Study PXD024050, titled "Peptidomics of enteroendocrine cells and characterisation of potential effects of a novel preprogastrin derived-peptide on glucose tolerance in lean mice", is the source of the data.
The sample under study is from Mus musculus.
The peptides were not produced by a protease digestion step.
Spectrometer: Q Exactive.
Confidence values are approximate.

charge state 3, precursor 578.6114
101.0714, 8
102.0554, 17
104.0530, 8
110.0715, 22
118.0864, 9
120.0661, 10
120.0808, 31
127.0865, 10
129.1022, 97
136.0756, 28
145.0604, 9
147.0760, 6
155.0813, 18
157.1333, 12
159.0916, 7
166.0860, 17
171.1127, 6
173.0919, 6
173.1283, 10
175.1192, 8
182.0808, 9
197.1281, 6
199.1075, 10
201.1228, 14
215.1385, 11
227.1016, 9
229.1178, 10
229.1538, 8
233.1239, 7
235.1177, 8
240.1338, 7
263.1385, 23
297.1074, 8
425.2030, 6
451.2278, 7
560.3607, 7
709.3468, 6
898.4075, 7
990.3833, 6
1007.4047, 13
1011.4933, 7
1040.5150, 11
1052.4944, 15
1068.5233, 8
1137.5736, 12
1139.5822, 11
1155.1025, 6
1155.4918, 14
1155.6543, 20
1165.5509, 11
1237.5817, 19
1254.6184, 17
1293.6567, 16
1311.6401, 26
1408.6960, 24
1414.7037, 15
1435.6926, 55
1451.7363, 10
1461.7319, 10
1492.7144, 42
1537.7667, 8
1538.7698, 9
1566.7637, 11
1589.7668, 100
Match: GSPGPTWDRGANLKDY
Probability correct: 90%
Modified residues: none; Formula: C76H112N22O25; Explained intensity: 29%; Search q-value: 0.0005; Precursor neutral mass: 1732.812 Da
Peak assignments:
136.08 Imm-Y
145.06 b2
159.09 Imm-W
182.08 y1
297.11 y2
425.20 y3
709.35 y12-H2O++
1237.58 y10
1435.69 y12
1492.71 y13
1589.77 y14